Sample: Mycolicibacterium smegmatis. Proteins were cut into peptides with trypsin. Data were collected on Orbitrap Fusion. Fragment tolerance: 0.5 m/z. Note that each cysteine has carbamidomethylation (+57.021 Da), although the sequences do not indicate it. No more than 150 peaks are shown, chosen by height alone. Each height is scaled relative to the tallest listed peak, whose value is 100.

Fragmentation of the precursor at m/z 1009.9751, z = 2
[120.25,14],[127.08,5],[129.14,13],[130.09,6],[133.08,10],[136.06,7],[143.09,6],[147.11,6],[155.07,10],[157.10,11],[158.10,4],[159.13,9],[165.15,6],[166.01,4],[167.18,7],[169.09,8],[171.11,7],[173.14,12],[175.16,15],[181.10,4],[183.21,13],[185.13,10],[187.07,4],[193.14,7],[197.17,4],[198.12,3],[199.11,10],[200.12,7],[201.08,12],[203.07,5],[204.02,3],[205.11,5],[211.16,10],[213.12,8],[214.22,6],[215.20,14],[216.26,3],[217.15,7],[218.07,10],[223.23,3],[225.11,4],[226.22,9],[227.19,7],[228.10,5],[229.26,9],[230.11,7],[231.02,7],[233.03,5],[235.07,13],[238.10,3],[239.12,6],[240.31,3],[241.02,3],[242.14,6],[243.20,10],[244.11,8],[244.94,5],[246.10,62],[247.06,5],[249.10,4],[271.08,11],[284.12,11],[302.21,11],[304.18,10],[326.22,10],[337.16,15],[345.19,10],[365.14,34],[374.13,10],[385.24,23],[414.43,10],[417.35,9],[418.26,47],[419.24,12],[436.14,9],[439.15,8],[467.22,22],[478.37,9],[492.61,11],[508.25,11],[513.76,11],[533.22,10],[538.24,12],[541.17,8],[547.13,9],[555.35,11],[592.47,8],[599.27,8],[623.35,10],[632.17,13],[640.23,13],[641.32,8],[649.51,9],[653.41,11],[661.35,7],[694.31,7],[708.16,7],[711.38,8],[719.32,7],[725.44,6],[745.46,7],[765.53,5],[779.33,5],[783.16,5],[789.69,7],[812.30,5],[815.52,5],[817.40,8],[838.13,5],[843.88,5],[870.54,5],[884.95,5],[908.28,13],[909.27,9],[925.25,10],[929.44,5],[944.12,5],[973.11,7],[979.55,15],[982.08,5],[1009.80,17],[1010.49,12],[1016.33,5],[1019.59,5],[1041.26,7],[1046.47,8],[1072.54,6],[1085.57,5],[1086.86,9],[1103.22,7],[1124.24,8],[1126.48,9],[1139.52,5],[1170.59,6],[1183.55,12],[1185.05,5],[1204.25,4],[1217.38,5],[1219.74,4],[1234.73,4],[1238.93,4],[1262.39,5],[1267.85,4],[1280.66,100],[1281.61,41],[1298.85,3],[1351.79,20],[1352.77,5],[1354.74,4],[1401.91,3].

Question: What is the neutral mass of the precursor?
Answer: That works out to 2017.936 Da: (m/z − 1.00728) × 2.

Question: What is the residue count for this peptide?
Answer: Residues: 19.

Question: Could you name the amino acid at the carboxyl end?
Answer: The residue is arginine (R).

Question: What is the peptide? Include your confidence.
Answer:
#1 VGFCGFAPGFAYLVDGDAR: 0.99

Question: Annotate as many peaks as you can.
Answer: immonium F at 120.25, a2 at 129.14, immonium Y at 136.06, b2 at 157.10, y1 at 175.16, y2-NH3 at 229.26, y2 at 246.10, b3 at 304.18, y4 at 418.26, y4 M+1 at 419.24, a4 at 436.14, y5 at 533.22, a6 at 640.23, a7 at 711.38, y7 at 745.46, y8 at 908.28, y8 M+1 at 909.27, y9 at 979.55, y10 at 1126.48, y11 at 1183.55, y12 at 1280.66, y12 M+1 at 1281.61, y13 at 1351.79, y13 M+1 at 1352.77

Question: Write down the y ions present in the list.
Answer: y1, y2, y4, y5, y7, y8, y9, y10, y11, y12 and y13.